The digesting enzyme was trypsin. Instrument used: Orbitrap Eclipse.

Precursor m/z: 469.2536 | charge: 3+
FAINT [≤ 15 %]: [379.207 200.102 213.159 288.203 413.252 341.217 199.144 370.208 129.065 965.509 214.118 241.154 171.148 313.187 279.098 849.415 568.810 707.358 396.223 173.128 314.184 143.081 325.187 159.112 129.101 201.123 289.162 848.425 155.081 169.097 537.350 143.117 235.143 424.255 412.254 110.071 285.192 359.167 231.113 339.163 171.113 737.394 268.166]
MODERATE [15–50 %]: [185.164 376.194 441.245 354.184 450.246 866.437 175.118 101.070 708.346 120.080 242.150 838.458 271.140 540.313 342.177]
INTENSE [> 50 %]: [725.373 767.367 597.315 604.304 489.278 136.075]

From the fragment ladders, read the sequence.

At charge 3+, a precursor m/z of 469.2536 gives a neutral mass of 1404.739 Da.

The y series is read from the C-terminus and starts from water plus a proton (19.018):
y1 175.118: +156.100 = R
y2 289.162: +114.044 = N
y3 376.194: +87.032 = S
y4 489.278: +113.084 = L/I
y5 604.304: +115.026 = D
y6 767.367: +163.063 = Y
y7 866.437: +99.070 = V
y8 965.509: +99.072 = V
Final y -> MH+: 440.24 = unidentified residues

We read the b series from the N-terminus, starting from a proton (1.007):
b ion 129.065: +128.058 = a gap that could be Q, or A + G
b ion 200.102: +71.037 = A
b ion 271.140: +71.038 = A
b ion 342.177: +71.037 = A
b ion 441.245: +99.068 = V
b ion 540.313: +99.068 = V

Result: [gap 128.058]AAAVVVYDLSNR, incomplete where a mass is shown. L is written for L/I.

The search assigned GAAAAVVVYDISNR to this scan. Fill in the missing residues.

- GA: calculated 128.059, observed 128.058
The whole peptide comes to 1404.736 Da, against 1404.739 measured.

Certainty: 0.99
What each peak is: 175.118: y1 | 289.162: y2 | 376.194: y3 | 489.278: y4 | 604.304: y5 | 767.367: y6 | 866.437: y7 | 965.509: y8 | 129.065: b2 | 200.102: b3 | 271.140: b4 | 342.177: b5 | 441.245: b6 | 540.313: b7 | 359.167: y3-NH3 | 848.425: y7-H2O | 849.415: y7-NH3 | 101.070: a2 | 314.184: a5 | 413.252: a6 | 143.081: AA internal | 143.117: AV-CO internal | 171.113: AV internal | 171.148: VV-CO internal | 173.128: IS-CO internal | 199.144: VV internal | 201.123: IS internal | 214.118: AAA internal | 242.150: AAV internal | 279.098: YD internal | 313.187: AAAV internal | 136.075: Y immonium
Likely co-fragmented peptide: VLQFAGFR/2 at m/z 469.27, with 213.159: b2 | 341.217: b3 | 379.207: y3 | 450.246: y4 | 597.315: y5 | 725.373: y6 | 838.458: y7